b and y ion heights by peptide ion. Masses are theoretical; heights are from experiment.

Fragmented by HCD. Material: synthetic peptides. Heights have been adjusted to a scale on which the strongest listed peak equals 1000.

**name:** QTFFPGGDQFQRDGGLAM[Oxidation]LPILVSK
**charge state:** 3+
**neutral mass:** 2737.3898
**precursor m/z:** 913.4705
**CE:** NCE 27
m/z,RelativeIntensity,ion
147.113,20,y1
230.114,161,b2
234.145,66,y2
333.213,35,y3
377.182,140,b3
446.297,36,y4
524.250,77,b4
656.434,81,y6
743.427,14,y14 2+
769.518,24,y7
807.456,17,y15 2+
880.990,20,y16 2+
916.554,16,y8
945.019,58,y17 2+
987.591,27,y9
1002.533,14,y18 2+
1031.043,28,y19 2+
1059.554,90,y20 2+
1108.081,1000,y21 2+
1181.615,156,y22 2+
1214.718,12,y12
1255.149,124,y23 2+
1305.673,11,y24 2+
//

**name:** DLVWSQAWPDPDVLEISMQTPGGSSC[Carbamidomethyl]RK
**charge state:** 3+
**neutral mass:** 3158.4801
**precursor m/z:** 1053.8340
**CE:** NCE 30
m/z,RelativeIntensity,ion
147.113,103,y1
229.118,854,b2
328.187,527,b3
514.266,183,b4
637.309,196,y5
800.394,300,b7
848.404,860,y8
949.452,359,y9
981.475,1000,y18 2+
986.473,78,b8
1077.511,226,y10
1087.514,908,y20 2+
1180.554,410,y21 2+
1208.551,191,y11
1295.583,496,y12
1323.618,118,y24 2+
1408.667,293,y13
1410.632,94,b12
1537.710,219,y14
1650.794,169,y15
1961.942,112,y18
//

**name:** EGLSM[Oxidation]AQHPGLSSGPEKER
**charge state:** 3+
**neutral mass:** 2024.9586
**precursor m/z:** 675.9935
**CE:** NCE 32
m/z,RelativeIntensity,ion
175.119,315,y1
187.071,313,b2
329.680,194,y5 2+
358.190,117,y6 2+
401.706,162,y7 2+
445.222,116,y8 2+
530.275,135,y10 2+
578.801,902,y11 2+
647.331,558,y12 2+
711.360,164,y13 2+
715.373,213,y6
746.879,845,y14 2+
802.405,376,y7
820.396,842,y15 2+
863.912,1000,y16 2+
889.437,302,y8
948.965,158,y18 2+
1059.543,134,y10
1156.596,770,y11
//

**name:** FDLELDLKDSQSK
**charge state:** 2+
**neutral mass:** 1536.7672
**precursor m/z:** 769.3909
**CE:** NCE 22
m/z,RelativeIntensity,ion
147.113,164,y1
234.145,184,y2
263.103,216,b2
376.187,197,b3
449.235,306,y4
505.229,278,b4
564.262,207,y5
581.801,181,y10 2+
588.793,113,b10 2+
618.313,111,b5
638.343,1000,y11 2+
692.357,266,y6
695.857,102,y12 2+
696.338,263,b12 2+
733.340,327,b6
805.441,383,y7
846.424,100,b7
920.468,539,y8
1033.552,370,y9
1089.546,223,b9
1162.595,99,y10
1304.637,115,b11
1391.669,256,b12
//

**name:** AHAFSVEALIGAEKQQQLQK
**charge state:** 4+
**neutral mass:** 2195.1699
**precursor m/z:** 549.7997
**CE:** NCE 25
m/z,RelativeIntensity,ion
147.113,28,y1
209.103,11,b2
275.171,21,y2
371.680,31,b7 2+
388.255,13,y3
407.198,106,b8 2+
424.242,74,y11 3+
450.767,9,y7 2+
461.937,11,y12 3+
463.740,106,b9 2+
514.241,34,b5
515.288,36,y8 2+
516.314,10,y4
520.282,15,b10 2+
548.793,9,b11 2+
550.807,162,y9 2+
579.317,1000,y10 2+
613.309,61,b6
635.859,561,y11 2+
644.373,11,y5
692.401,126,y12 2+
727.920,123,y13 2+
742.352,123,b7
772.431,26,y6
792.441,37,y14 2+
813.389,299,b8
900.526,10,y7
926.473,180,b9
//

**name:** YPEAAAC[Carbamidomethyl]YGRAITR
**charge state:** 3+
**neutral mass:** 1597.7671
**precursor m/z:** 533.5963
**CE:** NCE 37
m/z,RelativeIntensity,ion
175.119,136,y1
261.123,49,b2
276.167,21,y2
337.209,8,y6 2+
389.251,17,y3
390.166,17,b3
418.741,22,y7 2+
460.288,38,y4
461.203,6,b4
498.756,60,y8 2+
534.274,168,y9 2+
569.793,292,y10 2+
605.311,980,y11 2+
669.833,1000,y12 2+
718.359,372,y13 2+
996.504,7,y8
//

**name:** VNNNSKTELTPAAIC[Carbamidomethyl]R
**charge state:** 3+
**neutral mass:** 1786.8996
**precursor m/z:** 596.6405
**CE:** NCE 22
m/z,RelativeIntensity,ion
175.119,5,y1
214.119,44,b2
328.162,11,b3
335.150,8,y2
344.184,1000,y6 2+
394.708,108,y7 2+
442.204,6,b4
444.215,29,b8 2+
448.234,35,y3
500.757,62,b9 2+
519.271,90,y4
551.280,238,b10 2+
590.308,102,y5
599.807,10,b11 2+
635.325,10,b12 2+
657.331,11,b6
687.361,822,y6
730.880,14,y13 2+
787.901,123,y14 2+
788.408,117,y7
844.923,60,y15 2+
887.422,48,b8
901.492,14,y8
1000.506,95,b9
1101.553,268,b10
//

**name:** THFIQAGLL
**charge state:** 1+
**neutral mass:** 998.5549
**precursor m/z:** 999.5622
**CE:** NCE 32
m/z,RelativeIntensity,ion
239.114,527,b2
386.182,1000,b3
499.266,301,b4
614.387,26,y6
627.325,237,b5
698.362,237,b6
755.383,154,b7
868.468,130,b8
//

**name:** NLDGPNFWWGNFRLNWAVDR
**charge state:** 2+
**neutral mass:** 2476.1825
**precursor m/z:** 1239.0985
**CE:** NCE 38
m/z,RelativeIntensity,ion
175.119,947,y1
228.134,92,b2
290.146,92,y2
343.161,31,b3
389.214,27,y3
460.251,123,y4
611.278,17,b6
646.331,110,y5
758.347,26,b7
760.374,104,y6
767.389,22,y12 2+
860.429,79,y13 2+
873.458,110,y7
933.963,17,y14 2+
1039.511,26,y16 2+
1068.022,1000,y17 2+
//

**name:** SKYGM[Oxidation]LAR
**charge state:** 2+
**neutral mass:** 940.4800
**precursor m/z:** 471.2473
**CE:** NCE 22
m/z,RelativeIntensity,ion
175.119,63,y1
216.134,520,b2
246.156,23,y2
359.240,22,y3
363.684,27,y6 2+
379.198,128,b3
427.731,129,y7 2+
506.276,21,y4
563.297,334,y5
696.339,17,b6
726.360,1000,y6
767.376,36,b7
//

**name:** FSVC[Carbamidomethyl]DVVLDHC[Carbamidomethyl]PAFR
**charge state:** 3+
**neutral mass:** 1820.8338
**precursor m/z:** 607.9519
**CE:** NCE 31
m/z,RelativeIntensity,ion
175.119,109,y1
235.108,275,b2
394.187,66,y6 2+
490.277,306,y4
508.243,49,y8 2+
557.777,188,y9 2+
607.311,204,y10 2+
650.308,199,y5
664.824,412,y11 2+
744.840,1000,y12 2+
787.367,302,y6
794.374,348,y13 2+
837.890,295,y14 2+
902.394,276,y7
1015.478,302,y8
1114.546,208,y9
//

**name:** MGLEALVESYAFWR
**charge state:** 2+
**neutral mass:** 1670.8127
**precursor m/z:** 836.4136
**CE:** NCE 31
m/z,RelativeIntensity,ion
175.119,122,y1
189.069,272,b2
302.153,275,b3
361.198,115,y2
431.196,141,b4
502.233,212,b5
508.267,139,y3
579.304,151,y4
615.317,128,b6
714.385,35,b7
742.367,159,y5
829.399,459,y6
843.428,10,b8
930.460,5,b9
958.442,898,y7
1057.510,1000,y8
1170.594,533,y9
1241.631,428,y10
1370.674,174,y11
1483.758,8,y12
1540.779,23,y13
//

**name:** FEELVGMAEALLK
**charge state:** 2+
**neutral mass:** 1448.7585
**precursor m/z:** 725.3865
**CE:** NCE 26
m/z,RelativeIntensity,ion
147.113,108,y1
260.197,77,y2
277.118,525,b2
373.281,35,y3
406.161,550,b3
444.318,46,y4
466.268,28,y9 2+
519.245,413,b4
587.331,38,y11 2+
618.313,171,b5
644.398,147,y6
651.852,18,y12 2+
675.335,40,b6
775.438,117,y7
832.460,1000,y8
931.528,400,y9
1044.612,128,y10
1173.655,178,y11
//